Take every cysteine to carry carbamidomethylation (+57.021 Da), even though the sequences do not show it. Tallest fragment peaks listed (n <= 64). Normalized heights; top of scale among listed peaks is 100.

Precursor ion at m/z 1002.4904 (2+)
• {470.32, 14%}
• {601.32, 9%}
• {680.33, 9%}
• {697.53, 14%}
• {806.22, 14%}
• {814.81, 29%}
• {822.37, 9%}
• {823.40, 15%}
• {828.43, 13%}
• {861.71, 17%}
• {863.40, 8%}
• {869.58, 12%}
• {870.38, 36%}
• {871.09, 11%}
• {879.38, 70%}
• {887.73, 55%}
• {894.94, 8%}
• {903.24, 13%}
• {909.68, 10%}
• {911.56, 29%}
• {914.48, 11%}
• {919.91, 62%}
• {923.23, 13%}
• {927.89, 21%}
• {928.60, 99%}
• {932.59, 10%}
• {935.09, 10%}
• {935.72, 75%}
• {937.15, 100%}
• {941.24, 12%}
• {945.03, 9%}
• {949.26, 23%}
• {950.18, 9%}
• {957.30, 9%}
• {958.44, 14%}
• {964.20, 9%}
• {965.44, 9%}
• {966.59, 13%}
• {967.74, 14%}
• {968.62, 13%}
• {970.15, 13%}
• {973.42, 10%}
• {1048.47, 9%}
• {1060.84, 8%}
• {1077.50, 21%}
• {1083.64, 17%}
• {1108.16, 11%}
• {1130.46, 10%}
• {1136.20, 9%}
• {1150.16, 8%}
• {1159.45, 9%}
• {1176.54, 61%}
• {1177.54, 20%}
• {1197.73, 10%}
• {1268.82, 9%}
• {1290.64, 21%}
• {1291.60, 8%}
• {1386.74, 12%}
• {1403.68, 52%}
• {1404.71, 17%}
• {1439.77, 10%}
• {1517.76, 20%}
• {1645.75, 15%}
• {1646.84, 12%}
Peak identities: 601.32 = y5+, 828.43 = y7+ +NL, 1083.64 = y9+ +RV, 1197.73 = y10+ +N, 1268.82 = y11+ +A, 1439.77 = y13+ +GN, 945.03 = y17++, 1077.50 = b10+, 1176.54 = b11+ +V, 1290.64 = b12+ +N, 1403.68 = b13+ +L, 1517.76 = b14+ +N, 1645.75 = b15+ +Q, 937.15 = b17++ +QV, 470.32 = y4-NH3+, 1159.45 = b11-NH3+, 1386.74 = b13-NH3+, 887.73 = b16++ or y16++, 1177.54 = b11+ isotope, 1291.60 = b12+ isotope, 1404.71 = b13+ isotope, 1646.84 = b15+ isotope
Peptide call: DNFGMGNANRVNLNQQVL
Match probability: 0.99
Modifications: none | Monoisotopic mass: 2002.9643 Da | Mass error: +1.0 ppm | Matched intensity: 39% | Bonds covered: 12 of 17 | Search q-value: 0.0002 | Observed mass: 2002.966 Da

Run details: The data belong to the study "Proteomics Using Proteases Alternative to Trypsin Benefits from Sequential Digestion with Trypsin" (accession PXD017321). Origin (species): Schizosaccharomyces pombe OY26. Sample details: strain: oy26; material: whole cell lysate; extract: in-gel digest with AspN. Proteins were subjected to digestion with Asp-N. How were the spectra acquired? On LTQ Orbitrap Elite, using CID. Expect fragment mass errors of up to 0.5 m/z.